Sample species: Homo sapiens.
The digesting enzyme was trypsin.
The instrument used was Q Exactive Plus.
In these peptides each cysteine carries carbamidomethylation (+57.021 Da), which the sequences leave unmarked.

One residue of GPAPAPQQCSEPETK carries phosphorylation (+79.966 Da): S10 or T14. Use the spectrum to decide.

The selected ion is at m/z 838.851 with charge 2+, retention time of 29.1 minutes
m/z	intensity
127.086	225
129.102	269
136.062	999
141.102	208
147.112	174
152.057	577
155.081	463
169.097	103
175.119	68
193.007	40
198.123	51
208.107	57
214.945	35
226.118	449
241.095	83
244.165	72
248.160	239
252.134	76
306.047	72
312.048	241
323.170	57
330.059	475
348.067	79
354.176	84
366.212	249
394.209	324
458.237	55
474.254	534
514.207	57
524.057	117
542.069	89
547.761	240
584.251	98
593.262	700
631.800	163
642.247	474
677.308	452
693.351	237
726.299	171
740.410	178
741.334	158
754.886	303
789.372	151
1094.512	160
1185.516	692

The modification lies on S10, hence GPAPAPQQCS[Phospho]EPETK. What is seen for y(2)+ at 248.160 and y(4)+ at 474.254 fits S10 and does not fit T14.

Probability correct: 0.99
Fragment assignments: 593.262 -> y(10)-H3PO4++ | 1185.516 -> y(10)-H3PO4+ | 474.254 -> y(4)+ | 642.247 -> y(10)++ | 155.081 -> b(2)+ | 677.308 -> y(12)-H3PO4++ | 226.118 -> b(3)+ | 394.209 -> b(5)+ | 129.102 -> y(1)-H2O+ | 366.212 -> a(5)+ | 248.160 -> y(2)+ | 127.086 -> a(2)+ | 141.102 -> internal PA-CO | 147.112 -> y(1)+ | 726.299 -> y(12)++ | 169.097 -> internal PA | 354.176 -> internal PQQ | 323.170 -> b(4)+ | 514.207 -> internal PQQC | 208.107 -> b(3)-H2O+ | 198.123 -> a(3)+